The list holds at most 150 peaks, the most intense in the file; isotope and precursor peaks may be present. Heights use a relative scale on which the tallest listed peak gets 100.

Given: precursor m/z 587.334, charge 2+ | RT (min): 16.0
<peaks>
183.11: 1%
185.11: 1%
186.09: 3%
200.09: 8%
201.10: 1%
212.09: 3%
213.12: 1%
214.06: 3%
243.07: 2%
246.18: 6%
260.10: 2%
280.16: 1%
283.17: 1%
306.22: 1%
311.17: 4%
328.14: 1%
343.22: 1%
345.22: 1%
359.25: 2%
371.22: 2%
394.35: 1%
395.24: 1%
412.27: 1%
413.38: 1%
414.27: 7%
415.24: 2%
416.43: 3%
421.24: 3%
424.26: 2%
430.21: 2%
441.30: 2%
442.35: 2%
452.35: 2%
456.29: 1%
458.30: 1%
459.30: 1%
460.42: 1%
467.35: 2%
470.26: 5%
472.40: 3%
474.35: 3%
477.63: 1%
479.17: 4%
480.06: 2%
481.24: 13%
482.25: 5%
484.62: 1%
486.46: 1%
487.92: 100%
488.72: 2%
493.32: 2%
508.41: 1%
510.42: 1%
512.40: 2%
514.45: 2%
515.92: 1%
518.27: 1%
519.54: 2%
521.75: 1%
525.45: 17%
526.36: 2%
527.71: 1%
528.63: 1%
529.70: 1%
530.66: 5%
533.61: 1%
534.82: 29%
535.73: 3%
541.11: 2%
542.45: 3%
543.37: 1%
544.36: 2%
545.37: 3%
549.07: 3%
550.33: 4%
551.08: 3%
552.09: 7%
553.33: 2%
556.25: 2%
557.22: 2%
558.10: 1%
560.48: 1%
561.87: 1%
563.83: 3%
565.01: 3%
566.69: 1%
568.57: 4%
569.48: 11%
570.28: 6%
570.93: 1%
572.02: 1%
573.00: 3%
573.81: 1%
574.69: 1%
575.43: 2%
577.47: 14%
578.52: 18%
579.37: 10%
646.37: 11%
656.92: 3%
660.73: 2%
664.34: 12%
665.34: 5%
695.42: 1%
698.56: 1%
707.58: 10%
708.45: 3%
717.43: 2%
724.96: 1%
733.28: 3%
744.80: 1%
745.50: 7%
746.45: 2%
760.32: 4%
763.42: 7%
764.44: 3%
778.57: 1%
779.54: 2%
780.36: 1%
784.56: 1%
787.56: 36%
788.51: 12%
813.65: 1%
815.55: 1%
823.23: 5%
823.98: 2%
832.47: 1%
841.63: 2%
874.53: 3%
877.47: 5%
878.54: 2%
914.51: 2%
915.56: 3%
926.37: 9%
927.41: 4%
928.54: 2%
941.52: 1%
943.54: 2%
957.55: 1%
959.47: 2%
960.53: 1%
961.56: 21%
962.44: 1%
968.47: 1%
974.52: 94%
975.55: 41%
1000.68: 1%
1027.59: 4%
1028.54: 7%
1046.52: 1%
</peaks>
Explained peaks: 200.09 b2, 414.27 y4, 415.24 y4 M+1, 487.92 y9 2+, 577.47 y5, 578.52 p-H2O 2+, 646.37 y6-H2O, 664.34 y6, 665.34 y6 M+1, 745.50 y7-H2O, 760.32 b7, 763.42 y7, 764.44 y7 M+1, 877.47 y8, 878.54 y8 M+1, 974.52 y9, 975.55 y9 M+1, 1027.59 b10
Assignment: AKPNVSYPGLK [high, 99%]
Chemical formula: C54H88N14O15
Explained intensity: 45%
Species: Bacillus subtilis
Measured neutral mass: 1172.653 Da
Residues whose order the peaks leave open: A1-K2, P8-L10

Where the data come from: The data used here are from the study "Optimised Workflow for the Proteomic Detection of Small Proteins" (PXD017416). The sample under study is from Bacillus subtilis subsp. subtilis str. 168. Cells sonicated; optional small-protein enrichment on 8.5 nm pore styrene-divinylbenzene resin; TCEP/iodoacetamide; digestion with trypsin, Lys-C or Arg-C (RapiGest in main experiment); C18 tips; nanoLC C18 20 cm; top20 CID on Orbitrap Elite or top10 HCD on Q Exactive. The peptides result from digestion with trypsin. Tandem mass spectra were obtained by CID. The fragment scans are low resolution (about ±0.5 m/z).